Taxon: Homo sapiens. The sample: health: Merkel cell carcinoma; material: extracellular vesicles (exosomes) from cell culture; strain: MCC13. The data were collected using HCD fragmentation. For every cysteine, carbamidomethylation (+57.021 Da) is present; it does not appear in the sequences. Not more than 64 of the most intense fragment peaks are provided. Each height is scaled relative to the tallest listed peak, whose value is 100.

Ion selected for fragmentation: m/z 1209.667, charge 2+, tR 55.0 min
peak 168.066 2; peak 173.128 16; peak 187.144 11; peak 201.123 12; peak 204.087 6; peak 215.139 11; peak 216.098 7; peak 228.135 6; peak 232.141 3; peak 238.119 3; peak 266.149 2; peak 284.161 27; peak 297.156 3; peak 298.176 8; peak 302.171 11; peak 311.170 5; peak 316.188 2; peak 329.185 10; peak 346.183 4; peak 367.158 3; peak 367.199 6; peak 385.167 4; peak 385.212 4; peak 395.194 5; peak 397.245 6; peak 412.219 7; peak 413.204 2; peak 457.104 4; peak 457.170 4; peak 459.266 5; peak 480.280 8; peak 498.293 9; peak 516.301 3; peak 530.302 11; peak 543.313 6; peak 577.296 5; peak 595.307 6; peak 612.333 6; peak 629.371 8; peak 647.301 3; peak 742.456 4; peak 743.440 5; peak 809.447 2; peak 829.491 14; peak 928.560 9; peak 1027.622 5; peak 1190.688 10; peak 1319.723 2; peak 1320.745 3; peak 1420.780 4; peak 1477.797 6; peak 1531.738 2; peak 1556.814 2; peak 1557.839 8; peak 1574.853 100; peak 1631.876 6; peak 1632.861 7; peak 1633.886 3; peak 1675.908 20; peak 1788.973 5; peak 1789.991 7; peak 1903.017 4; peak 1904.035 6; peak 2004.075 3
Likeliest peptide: SITLTNLTPGTEYVVSIVALNGR (very strong, 99%)
Mods: none | Cleavages seen: 20 of 22 | Protein match: Fibronectin (FN1, P02751) | Protein positions: 1503-1525 | Protein's organism: Homo sapiens | Precursor neutral mass: 2417.319 Da
Peak assignments:
y15: 1574.853
b3-H2O: 284.161
y16: 1675.908
a2: 173.128
y8: 829.491
b2: 201.123
y5: 530.302
internal IT: 215.139
internal IT-CO: 187.144
b3: 302.171
y11: 1190.688
y9: 928.560
b5-H2O: 498.293
y15-NH3: 1557.839
y6: 629.371
internal TLT-H2O: 298.176
internal TN: 216.098
y17+i: 1789.991
b4-H2O: 397.245
y14: 1477.797
b6-H2O: 612.333
y18+i: 1904.035
internal NL: 228.135
y10: 1027.622
y4: 459.266
y17: 1788.973
b7: 743.440
y3: 346.183
y13: 1420.780
y7: 742.456
y18: 1903.017
y19: 2004.075
b5: 516.301
internal PGTEYV: 647.301
y2: 232.141
internal TLT: 316.188
y12: 1319.723